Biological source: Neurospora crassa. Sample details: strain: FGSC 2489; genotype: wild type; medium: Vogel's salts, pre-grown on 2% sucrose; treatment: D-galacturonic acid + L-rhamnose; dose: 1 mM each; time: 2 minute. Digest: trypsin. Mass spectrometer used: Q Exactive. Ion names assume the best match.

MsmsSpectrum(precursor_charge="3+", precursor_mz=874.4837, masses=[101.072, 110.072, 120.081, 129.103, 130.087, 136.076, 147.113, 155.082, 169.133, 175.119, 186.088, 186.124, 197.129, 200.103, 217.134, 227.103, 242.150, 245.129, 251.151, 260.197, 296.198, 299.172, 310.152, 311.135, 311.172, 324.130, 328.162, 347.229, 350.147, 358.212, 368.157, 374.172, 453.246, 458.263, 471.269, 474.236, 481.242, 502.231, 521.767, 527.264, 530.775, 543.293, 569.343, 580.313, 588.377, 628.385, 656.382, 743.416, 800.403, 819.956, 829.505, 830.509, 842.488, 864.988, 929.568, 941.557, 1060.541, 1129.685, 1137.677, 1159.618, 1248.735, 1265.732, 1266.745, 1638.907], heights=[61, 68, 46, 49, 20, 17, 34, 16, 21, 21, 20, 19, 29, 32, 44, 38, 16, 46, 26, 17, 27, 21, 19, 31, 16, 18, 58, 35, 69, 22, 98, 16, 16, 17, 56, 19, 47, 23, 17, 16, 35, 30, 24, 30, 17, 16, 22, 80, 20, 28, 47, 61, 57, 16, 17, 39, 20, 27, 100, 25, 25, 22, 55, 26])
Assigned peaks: y1 175.119, y4 471.269, y7 743.416, y8 842.488, y9 941.557, y11 1137.677, y11^2 569.343, y13 1265.732, y16 1638.907, y16^2 819.956, b2 200.103, b3 328.162, b3-H2O 310.152, b3-NH3 311.135, a1 101.072, internal PVV 296.198, internal LGQ 299.172, internal PFL 358.212, internal PEF 374.172, internal PEFGA 502.231, internal PFLGQ 543.293, internal PFLGQL 656.382, Imm-F 120.081
Peptide call: QAQPFLGQLPEFGAPVVVGSKPAQR (0.90)
Monoisotopic mass: 2620.4126 Da
Error: +6.4 ppm
Bonds covered: 10 of 24
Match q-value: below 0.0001
Source protein: Acetyl-CoA carboxylase (NCU08535, Q7SBL5)
Protein positions: 769-793
Species: Neurospora crassa
Observed mass: 2620.429 Da
Stretches of unproven order: Q1-A2, P4-L9, P10-F12, G13-A14, P15-V16, G19-K21, P22-Q24